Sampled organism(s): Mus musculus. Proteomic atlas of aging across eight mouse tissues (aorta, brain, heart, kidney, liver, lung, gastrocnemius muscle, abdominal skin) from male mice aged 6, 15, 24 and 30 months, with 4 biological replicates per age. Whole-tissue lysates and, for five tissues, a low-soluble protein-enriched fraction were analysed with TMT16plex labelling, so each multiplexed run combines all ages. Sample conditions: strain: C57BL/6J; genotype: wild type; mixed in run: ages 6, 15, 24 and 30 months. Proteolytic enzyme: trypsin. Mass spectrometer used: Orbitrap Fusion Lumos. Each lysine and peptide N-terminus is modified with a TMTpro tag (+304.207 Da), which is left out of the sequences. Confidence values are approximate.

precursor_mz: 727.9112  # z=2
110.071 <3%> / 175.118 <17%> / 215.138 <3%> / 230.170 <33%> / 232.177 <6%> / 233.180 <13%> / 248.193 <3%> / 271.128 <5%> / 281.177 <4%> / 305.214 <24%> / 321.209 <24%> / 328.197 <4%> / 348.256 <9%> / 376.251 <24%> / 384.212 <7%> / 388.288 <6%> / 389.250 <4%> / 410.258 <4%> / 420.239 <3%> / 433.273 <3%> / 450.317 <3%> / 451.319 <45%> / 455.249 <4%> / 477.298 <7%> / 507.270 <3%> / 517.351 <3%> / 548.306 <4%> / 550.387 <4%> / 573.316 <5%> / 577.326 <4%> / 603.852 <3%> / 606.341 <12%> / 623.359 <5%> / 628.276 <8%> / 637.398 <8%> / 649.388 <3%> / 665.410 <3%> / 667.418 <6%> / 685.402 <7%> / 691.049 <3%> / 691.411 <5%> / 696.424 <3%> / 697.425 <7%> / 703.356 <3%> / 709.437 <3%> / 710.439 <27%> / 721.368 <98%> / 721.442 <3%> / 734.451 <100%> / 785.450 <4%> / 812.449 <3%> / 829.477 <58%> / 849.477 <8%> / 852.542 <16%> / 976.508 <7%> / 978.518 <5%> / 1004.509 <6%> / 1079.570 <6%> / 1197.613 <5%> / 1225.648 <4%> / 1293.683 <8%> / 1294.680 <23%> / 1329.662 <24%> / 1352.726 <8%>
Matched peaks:
- tag ion, 305.21
- a1+, 348.26
- b1+, 376.25
- y1+, 451.32
- b2+, 477.30
- b3+, 606.34
- y2+, 637.40
- b4-H2O+, 703.36
- b4+, 721.37
- y3+, 734.45
- y4+, 849.48
- a6+, 976.51
- y5+, 978.52
- b6+, 1004.51
- y6+, 1079.57
Top candidate: ATEDPWK [0.99]
Modifications: only the fixed ones
Elemental formula: C54[13C]14H105N11[15N]4O19
Monoisotopic mass: 1453.8062 Da
Cleavages seen: 6 of 6
From protein: S-formylglutathione hydrolase (Esd, Q9R0P3)
Species: Mus musculus
Observed mass: 1453.808 Da
Cleavage: one end was not made by the enzyme
Residues the ladder does not order: none